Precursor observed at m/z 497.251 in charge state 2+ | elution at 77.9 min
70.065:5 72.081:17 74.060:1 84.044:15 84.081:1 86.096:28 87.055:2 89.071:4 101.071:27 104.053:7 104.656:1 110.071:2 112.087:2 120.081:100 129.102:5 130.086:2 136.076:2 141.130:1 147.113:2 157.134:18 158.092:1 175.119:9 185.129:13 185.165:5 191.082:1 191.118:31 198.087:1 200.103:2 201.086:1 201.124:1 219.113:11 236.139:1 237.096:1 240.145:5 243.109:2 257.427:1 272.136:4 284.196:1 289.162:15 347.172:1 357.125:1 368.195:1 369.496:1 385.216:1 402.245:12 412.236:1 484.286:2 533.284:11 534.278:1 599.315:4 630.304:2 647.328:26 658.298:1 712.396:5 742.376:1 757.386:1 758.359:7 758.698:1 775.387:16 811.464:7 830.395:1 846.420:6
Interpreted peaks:
84.044	Q-NH3 immonium
86.096	L/I immonium
87.055	N immonium
101.071	Q immonium
104.053	M immonium
112.087	R-NH3 immonium
120.081	F immonium
158.092	y1-NH3
175.119	y1
191.118	a2
200.103	internal AQ
219.113	b2
243.109	internal QN
272.136	y2-NH3
289.162	y2
347.172	b3
385.216	y3-NH3
402.245	y3
533.284	y4
630.304	y5-NH3
647.328	y5
758.359	y6-NH3
775.387	y6
846.420	y7
Match: FAQNMLNR - near certain
Mods: none | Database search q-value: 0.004 | Observed mass: 992.487 Da | Residues the ladder does not order: none

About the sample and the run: Sample conditions: organism: Helicobacter pylori. Proteins were subjected to digestion with trypsin.